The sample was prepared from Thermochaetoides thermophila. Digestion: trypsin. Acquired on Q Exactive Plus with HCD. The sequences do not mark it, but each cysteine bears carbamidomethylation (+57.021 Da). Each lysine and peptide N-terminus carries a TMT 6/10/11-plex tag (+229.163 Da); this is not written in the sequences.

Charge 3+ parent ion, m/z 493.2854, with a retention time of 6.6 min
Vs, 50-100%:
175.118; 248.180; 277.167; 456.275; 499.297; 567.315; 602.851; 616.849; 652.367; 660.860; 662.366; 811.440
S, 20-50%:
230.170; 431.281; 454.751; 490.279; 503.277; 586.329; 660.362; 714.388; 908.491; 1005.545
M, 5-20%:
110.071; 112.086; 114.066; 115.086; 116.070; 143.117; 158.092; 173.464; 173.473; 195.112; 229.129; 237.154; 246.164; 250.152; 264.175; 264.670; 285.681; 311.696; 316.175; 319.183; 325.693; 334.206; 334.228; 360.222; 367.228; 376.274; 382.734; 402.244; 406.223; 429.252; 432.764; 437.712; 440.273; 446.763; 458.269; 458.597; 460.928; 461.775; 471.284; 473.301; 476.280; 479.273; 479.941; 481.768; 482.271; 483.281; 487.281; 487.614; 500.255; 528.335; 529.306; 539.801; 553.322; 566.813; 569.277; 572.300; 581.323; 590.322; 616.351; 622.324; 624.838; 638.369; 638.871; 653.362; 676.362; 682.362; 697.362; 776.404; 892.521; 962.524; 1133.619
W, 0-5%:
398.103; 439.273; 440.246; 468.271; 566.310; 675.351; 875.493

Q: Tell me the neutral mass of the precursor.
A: 1476.834 Da, calculated as (m/z − 1.00728) × 3.

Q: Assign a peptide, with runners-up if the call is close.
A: SRPPPQSPGVAR (99%)

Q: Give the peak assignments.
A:
b2-NH3 456.28
y1 175.12
b9++ 567.32
b10++ 616.85
y5 499.30
y8 811.44
b3-NH3++ 277.17
b11++ 652.37
y10 1005.55
y6 586.33
intact tag 230.17
y7 714.39
y9++ 454.75
y10++ 503.28
y9 908.49
b7++ 490.28
b6++ 446.76
b3-NH3 553.32
y5++ 250.15
y2-NH3 229.13
y1-NH3 158.09
b2 473.30
precursor-NH3+++ 487.61
b4-NH3++ 325.69
b2++ 237.15
precursor-H2O+++ 487.28
y4 402.24
imm. R-NH3 112.09
y8++ 406.22
b7-NH3 962.52
b5++ 382.73
y7-NH3 697.36
b9 1133.62
y5-NH3 482.27
b3++ 285.68
y11++ 581.32
b6 892.52
int PP 195.11
b4++ 334.21
b7-NH3++ 481.77
b6-NH3 875.49

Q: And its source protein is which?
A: Calponin-homology (CH) domain-containing protein (CTHT_0023450, G0S4T4, Chaetomium thermophilum), residues 436 to 447.

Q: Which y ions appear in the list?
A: y1, y4, y5, y6, y7, y8, y9, y10 and y11.

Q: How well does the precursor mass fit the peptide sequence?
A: The calculated m/z equals 493.2861; accordingly, the error equals -1.4 ppm.

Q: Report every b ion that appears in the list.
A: b2, b3, b4, b5, b6, b7, b9, b10 and b11.